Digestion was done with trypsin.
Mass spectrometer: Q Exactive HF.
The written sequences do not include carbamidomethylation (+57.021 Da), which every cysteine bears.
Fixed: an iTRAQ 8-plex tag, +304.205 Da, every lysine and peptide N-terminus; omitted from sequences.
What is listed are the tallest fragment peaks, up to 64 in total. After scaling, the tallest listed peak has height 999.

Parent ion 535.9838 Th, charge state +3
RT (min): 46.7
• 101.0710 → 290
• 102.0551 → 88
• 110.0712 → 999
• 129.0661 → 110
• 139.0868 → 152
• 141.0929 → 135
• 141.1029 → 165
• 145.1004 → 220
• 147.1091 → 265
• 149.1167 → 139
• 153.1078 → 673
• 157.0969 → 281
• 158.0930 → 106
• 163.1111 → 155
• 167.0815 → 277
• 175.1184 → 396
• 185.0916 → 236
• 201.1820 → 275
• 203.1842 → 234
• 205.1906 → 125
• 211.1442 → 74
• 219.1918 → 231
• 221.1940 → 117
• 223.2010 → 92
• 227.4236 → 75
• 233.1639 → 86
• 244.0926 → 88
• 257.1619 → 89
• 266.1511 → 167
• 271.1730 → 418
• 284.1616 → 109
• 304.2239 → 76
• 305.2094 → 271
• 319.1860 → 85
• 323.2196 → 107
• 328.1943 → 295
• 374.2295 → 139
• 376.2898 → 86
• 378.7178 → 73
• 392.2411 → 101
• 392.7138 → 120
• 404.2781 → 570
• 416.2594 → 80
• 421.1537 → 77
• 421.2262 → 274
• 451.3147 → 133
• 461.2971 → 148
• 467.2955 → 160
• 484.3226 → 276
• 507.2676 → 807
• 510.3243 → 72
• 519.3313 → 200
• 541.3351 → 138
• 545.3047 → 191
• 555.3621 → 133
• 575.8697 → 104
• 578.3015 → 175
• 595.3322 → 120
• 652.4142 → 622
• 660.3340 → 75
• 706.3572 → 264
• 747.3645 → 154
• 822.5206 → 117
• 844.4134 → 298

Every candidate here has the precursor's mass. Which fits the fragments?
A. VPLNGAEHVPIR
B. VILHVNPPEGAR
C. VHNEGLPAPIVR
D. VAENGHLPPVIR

Select C (VHNEGLPAPIVR). For the b and y ions, the match counts are 3 for A, 2 for B, 11 for C and 4 for D.

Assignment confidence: very strong
What each peak is: 175.12 y1, 484.32 y4, 555.36 y5, 652.41 y6, 822.52 y8, 404.28 b1, 541.34 b2, 271.17 b2^2+, 328.19 b3^2+, 392.71 b4^2+, 421.23 b5^2+, 158.09 y1-NH3, 257.16 y2-NH3, 467.30 y4-NH3, 319.19 b3-H2O^2+, 376.29 a1, 266.15 internal-PAP, 102.06 immonium E, 110.07 immonium H, 305.21 whole tag